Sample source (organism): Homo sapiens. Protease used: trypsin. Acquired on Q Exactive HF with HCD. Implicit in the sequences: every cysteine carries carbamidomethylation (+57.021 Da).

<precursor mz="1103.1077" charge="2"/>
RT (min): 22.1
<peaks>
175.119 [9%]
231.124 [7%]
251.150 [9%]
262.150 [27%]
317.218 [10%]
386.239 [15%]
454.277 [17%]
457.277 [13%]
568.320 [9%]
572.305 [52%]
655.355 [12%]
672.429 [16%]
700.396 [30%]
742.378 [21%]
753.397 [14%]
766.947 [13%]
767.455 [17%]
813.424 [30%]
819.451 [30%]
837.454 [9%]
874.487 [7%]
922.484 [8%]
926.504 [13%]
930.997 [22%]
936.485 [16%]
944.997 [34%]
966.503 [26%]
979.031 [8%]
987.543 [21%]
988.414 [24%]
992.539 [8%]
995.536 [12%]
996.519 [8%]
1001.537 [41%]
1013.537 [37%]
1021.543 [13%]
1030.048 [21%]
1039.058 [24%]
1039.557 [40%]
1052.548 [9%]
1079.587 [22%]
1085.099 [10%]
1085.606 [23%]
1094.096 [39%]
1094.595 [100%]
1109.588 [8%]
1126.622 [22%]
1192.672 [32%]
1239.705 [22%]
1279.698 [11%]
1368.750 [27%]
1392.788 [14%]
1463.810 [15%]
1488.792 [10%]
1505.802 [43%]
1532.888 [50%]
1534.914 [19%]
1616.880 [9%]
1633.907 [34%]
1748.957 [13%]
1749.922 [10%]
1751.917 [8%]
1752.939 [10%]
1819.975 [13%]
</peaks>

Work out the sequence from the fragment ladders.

At charge 2+, a precursor m/z of 1103.1077 gives a neutral mass of 2204.201 Da.

In the y series, reading runs from the C-terminus and begins at water plus a proton (19.018):
y 317.218: +298.200 = a gap (residues unknown)
y 454.277: +137.059 = H
y 568.320: +114.043 = N
y 655.355: +87.035 = S
y 742.378: +87.023 = S
y 813.424: +71.046 = A
y 926.504: +113.080 = L/I
y 1013.537: +87.033 = S
y 1126.622: +113.085 = L/I
y 1239.705: +113.083 = L/I
y 1368.750: +129.045 = E
y 1505.802: +137.052 = H
y 1633.907: +128.105 = K
y 1819.975: +186.068 = a gap that may be W, or A + D, or E + G (this step gives no order)
From: last y ion; to: whole peptide (MH+); difference: 385.23 = a gap (residues unknown)

b series from the N-terminal end, starting value H+ (1.007):
b 386.239: +385.232 = a gap (residues unknown)
b 457.277: +71.038 = A
b 572.305: +115.028 = D
b 700.396: +128.091 = K
b 837.454: +137.058 = H
b 966.503: +129.049 = E
b 1079.587: +113.084 = L/I
b 1192.672: +113.085 = L/I
b 1279.698: +87.026 = S
b 1392.788: +113.090 = L/I
b 1463.810: +71.022 = A
b 1751.917: +288.107 = a gap that may be C(+57.02) + K, or C(+57.02) + Q (this step gives no order)

The steps fix [gap 385.232]ADKHELLSLASSNH[gap 298.200], where a mass stands for residues that they leave open. Each L may be isoleucine.

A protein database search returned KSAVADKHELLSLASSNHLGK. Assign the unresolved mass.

385.232: KSAV, 385.233 by calculation
298.200: LGK, 298.200 by calculation
The whole peptide comes to 2204.191 Da, against 2204.201 measured.

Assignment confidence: 99%
Annotation: [(317.218, "y3"), (454.277, "y4"), (568.320, "y5"), (655.355, "y6"), (742.378, "y7"), (813.424, "y8"), (926.504, "y9"), (1013.537, "y10"), (1126.622, "y11"), (1239.705, "y12"), (1368.750, "y13"), (1505.802, "y14"), (753.397, "y14^2"), (1633.907, "y15"), (1748.957, "y16"), (1819.975, "y17"), (995.536, "y19^2"), (1039.058, "y20^2"), (386.239, "b4"), (457.277, "b5"), (572.305, "b6"), (700.396, "b7"), (837.454, "b8"), (966.503, "b9"), (1079.587, "b10"), (1192.672, "b11"), (1279.698, "b12"), (1392.788, "b13"), (1463.810, "b14"), (819.451, "b16^2"), (1751.917, "b17"), (944.997, "b18^2"), (1001.537, "b19^2"), (1030.048, "b20^2"), (996.519, "y10-17"), (1109.588, "y11-17"), (1488.792, "y14-17"), (1616.880, "y15-17"), (936.485, "b18-17^2"), (992.539, "b19-18^2"), (1021.543, "b20-17^2"), (1094.096, "precursor-18^2"), (1094.595, "precursor-17^2"), (251.150, "internal HL"), (1039.557, "y20^2 iso1")]